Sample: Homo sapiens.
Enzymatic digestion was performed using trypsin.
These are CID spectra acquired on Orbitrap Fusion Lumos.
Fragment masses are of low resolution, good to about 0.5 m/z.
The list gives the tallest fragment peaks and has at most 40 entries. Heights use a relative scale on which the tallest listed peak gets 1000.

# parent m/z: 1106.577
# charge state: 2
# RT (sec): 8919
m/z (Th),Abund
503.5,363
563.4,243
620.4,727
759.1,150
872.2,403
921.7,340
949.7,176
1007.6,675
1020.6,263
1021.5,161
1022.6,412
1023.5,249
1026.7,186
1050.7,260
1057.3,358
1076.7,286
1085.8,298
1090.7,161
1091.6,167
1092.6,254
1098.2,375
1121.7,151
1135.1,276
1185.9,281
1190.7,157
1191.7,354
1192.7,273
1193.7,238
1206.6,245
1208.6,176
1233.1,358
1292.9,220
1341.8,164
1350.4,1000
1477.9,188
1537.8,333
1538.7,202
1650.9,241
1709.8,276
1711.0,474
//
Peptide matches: {"(tmt)-FGEITNEAVSFLGDSLQR": "high, 90%"}
Backbone bonds with an ion: 6 of 17 | Species: Homo sapiens | Precursor neutral mass: 2211.139 Da | Residues whose order the peaks leave open: F1-E3, I4-E7, S10-L12, G13-D14, S15-R18
Annotated peaks: y(9) at 1022.6, y(4) at 503.5, b(12) at 1537.8, b(14) at 1709.8, b(7) at 1020.6, y(9) M+1 at 1023.5, b(3) at 563.4, b(12) M+1 at 1538.7, b(8) at 1091.6, b(7) M+1 at 1021.5, b(9) at 1190.7, y(10) at 1121.7